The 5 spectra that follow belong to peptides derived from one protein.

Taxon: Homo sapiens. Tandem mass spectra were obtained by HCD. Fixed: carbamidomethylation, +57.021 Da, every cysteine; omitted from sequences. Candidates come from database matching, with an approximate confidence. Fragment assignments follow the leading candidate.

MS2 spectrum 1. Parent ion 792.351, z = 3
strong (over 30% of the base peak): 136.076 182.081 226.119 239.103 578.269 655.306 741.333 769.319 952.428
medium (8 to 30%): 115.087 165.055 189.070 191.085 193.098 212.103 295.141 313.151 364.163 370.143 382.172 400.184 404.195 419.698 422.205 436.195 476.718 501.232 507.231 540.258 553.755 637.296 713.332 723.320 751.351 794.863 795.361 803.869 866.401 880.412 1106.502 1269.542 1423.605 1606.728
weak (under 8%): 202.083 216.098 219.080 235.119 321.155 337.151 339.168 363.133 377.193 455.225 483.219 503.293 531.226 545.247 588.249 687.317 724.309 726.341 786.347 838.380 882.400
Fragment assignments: imm Y = 136.08 | y1 = 182.08 | internal MG = 189.07 | internal SM-CO = 191.09 | b2 = 202.08 | internal NP = 212.10 | internal SQ = 216.10 | internal SM = 219.08 | internal QP = 226.12 | internal PH = 235.12 | y2 = 239.10 | internal SQP-H2O = 295.14 | internal SQP = 313.15 | internal PGPS = 339.17 | internal SSMG = 363.13 | y3 = 370.14 | internal PHAA = 377.19 | internal PQSS = 400.18 | b8++ = 419.70 | b4 = 436.20 | b9++ = 476.72 | internal PSTSQ = 501.23 | b5 = 507.23 | internal PQSSM = 531.23 | internal PHAAY = 540.26 | b11-NH3++ = 545.25 | b11++ = 553.76 | b6 = 578.27 | internal PQSSMG = 588.25 | b14-H2O++ = 687.32 | a7 = 713.33 | b7-H2O = 723.32 | b7-NH3 = 724.31 | b7 = 741.33 | y7 = 769.32 | precursor-H2O+++ = 786.35 | b16-H2O++ = 794.86 | b16-NH3++ = 795.36 | b16++ = 803.87 | b8 = 838.38 | b9 = 952.43 | b11 = 1106.50 | y12 = 1269.54 | y14 = 1423.61 | b16 = 1606.73
Peptide call: SNPHAAYPNPGPSTSQPQSSMGY [near certain, 99%]

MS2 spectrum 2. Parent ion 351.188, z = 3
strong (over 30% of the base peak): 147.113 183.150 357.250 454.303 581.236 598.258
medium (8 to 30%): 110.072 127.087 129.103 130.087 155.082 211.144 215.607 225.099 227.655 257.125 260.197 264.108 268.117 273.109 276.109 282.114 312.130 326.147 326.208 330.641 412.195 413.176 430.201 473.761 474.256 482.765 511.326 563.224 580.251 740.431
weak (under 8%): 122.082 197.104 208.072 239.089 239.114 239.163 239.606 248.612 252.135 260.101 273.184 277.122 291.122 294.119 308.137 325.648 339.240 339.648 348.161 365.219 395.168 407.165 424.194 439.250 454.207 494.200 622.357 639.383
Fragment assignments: imm H = 110.07 | internal GP-CO = 127.09 | y1-H2O = 129.10 | y1-NH3 = 130.09 | y1 = 147.11 | internal GP = 155.08 | internal PL-CO = 183.15 | internal SH-CO = 197.10 | internal PL = 211.14 | internal SH = 225.10 | y4++ = 227.66 | internal HT = 239.11 | internal GPP = 252.14 | y2 = 260.20 | b6-NH3++ = 291.12 | b3-H2O = 294.12 | internal SHT-H2O = 308.14 | b3 = 312.13 | internal SHT = 326.15 | y3-H2O = 339.24 | b7-NH3++ = 339.65 | b7++ = 348.16 | y3 = 357.25 | internal GPPL = 365.22 | b4-H2O = 395.17 | b4 = 413.18 | internal HTQG = 424.19 | y8++ = 439.25 | internal SHTQ = 454.21 | y4 = 454.30 | y9-H2O++ = 473.76 | y9-NH3++ = 474.26 | y9++ = 482.77 | y5 = 511.33 | b6-H2O = 580.25 | b6-NH3 = 581.24 | b6 = 598.26 | y6-NH3 = 622.36 | y6 = 639.38 | y7 = 740.43
Peptide call: SSHTQGPPLK [near certain, 99%]

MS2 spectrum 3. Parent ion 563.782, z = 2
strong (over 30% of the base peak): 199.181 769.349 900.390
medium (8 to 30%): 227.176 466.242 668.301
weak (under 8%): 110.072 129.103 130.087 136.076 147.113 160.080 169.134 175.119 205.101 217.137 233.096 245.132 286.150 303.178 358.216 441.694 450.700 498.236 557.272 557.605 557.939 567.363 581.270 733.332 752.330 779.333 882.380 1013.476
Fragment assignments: imm Y = 136.08 | y1 = 175.12 | a2 = 199.18 | internal MT-CO = 205.10 | internal IM-CO = 217.14 | b2 = 227.18 | internal MT = 233.10 | internal IM = 245.13 | y2-NH3 = 286.15 | y2 = 303.18 | b3 = 358.22 | y7-H2O++ = 441.69 | y7++ = 450.70 | y3 = 466.24 | y8-H2O++ = 498.24 | y4 = 581.27 | y5 = 668.30 | y6-NH3 = 752.33 | y6 = 769.35 | y7-H2O = 882.38 | y7 = 900.39 | y8 = 1013.48
Peptide call: LIMTSDYQR [near certain, 99%]

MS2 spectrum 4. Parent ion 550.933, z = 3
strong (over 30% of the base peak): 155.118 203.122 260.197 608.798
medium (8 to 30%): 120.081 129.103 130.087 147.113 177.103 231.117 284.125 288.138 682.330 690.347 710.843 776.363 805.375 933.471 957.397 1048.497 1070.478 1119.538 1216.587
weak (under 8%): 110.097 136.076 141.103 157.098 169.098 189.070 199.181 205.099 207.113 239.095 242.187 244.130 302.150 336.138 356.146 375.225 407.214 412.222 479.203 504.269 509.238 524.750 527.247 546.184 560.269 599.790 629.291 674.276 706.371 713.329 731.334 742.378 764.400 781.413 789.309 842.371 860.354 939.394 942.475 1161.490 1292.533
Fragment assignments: imm F = 120.08 | y1-H2O = 129.10 | y1-NH3 = 130.09 | internal PA-CO = 141.10 | y1 = 147.11 | internal PA = 169.10 | internal GF-CO = 177.10 | internal MG = 189.07 | a2 = 203.12 | internal GF = 205.10 | b2 = 231.12 | y2-H2O = 242.19 | internal DK = 244.13 | y2 = 260.20 | internal PAD = 284.13 | b3 = 288.14 | internal GFP = 302.15 | internal MGF = 336.14 | y3 = 375.23 | internal PADK = 412.22 | y4 = 504.27 | y8++ = 524.75 | internal PADKD = 527.25 | internal DWED = 546.18 | y9++ = 560.27 | y10-H2O++ = 599.79 | y10++ = 608.80 | y11++ = 682.33 | y5 = 690.35 | y12++ = 710.84 | internal PADKDW = 713.33 | y13++ = 776.36 | y6 = 805.38 | y7 = 933.47 | y8 = 1048.50 | y9 = 1119.54 | y10 = 1216.59
Peptide call: VMGFPADKDWEDIK [near certain, 99%]

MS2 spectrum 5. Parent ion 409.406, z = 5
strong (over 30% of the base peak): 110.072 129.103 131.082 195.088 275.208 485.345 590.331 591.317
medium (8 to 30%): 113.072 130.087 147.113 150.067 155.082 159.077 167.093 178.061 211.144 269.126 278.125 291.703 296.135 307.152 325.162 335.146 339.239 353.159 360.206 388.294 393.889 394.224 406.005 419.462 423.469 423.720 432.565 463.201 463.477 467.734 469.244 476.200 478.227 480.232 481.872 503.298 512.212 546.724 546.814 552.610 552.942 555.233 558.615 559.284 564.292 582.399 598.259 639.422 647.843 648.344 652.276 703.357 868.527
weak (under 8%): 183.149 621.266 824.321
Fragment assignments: imm H = 110.07 | y1-H2O = 129.10 | y1-NH3 = 130.09 | a2 = 131.08 | y1 = 147.11 | internal PG = 155.08 | b2 = 159.08 | internal GH-CO = 167.09 | internal PL-CO = 183.15 | internal GH = 195.09 | internal PL = 211.14 | internal PGN = 269.13 | y2 = 275.21 | internal TGH-H2O = 278.13 | y5++ = 291.70 | internal TGH = 296.14 | a4 = 325.16 | b4-H2O = 335.15 | internal PLK = 339.24 | b4 = 353.16 | y3 = 388.29 | y11+++ = 393.89 | y11+++ iso1 = 394.22 | precursor-NH3^5 = 406.01 | b10++ = 476.20 | y4 = 485.35 | y9++ = 503.30 | internal PGNQD = 512.21 | y10++ = 546.81 | y16+++ = 564.29 | y5 = 582.40 | y11++ = 590.33 | y6 = 639.42 | y12++ = 647.84 | y12++ iso1 = 648.34 | y13-NH3++ = 703.36 | y8 = 868.53
Peptide call: GTGHPGNQDSSHTQGPPLKK [near certain, 99%]

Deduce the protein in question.
Cyclin-dependent kinase 8 (CDK8, P49336).

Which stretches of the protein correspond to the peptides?
VMGFPADKDWEDIK (258-271), GTGHPGNQDSSHTQGPPLKK (384-403), SSHTQGPPLK (393-402), LIMTSDYQR (416-424), SNPHAAYPNPGPSTSQPQSSMGY (425-447).

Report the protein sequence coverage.
14% coverage, from 66 of 464 residues.